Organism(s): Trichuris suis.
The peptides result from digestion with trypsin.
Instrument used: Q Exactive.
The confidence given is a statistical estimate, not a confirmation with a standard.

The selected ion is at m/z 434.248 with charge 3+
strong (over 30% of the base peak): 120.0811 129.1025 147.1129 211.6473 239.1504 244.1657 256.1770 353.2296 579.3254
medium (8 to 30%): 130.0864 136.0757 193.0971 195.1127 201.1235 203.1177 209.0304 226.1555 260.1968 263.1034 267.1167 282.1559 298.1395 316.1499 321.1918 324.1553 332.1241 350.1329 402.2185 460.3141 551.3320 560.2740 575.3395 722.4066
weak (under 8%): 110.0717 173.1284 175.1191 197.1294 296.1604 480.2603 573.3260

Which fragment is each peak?
147.1129: y(1); 260.1968: y(2); 460.3141: y(4); 575.3395: y(5); 722.4066: y(6); 256.1770: b(2); 353.2296: b(3); 579.3254: b(5); 129.1025: y(1)-H2O; 130.0864: y(1)-NH3; 239.1504: b(2)-NH3; 120.0811: b(2)-NH3++; 551.3320: a(5); 173.1284: SL-CO internal; 195.1127: PP internal; 201.1235: SL internal; 263.1034: FD internal; 298.1395: DSL-H2O internal; 316.1499: DSL internal; 324.1553: PPE internal; 332.1241: FDS-H2O internal; 350.1329: FDS internal; 480.2603: RPPE internal

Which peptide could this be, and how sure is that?
VRPPEFDSLLK
Certainty: 0.99

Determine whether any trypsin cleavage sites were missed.
Missed sites: 0.

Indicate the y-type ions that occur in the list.
y1, y2, y4, y5 and y6.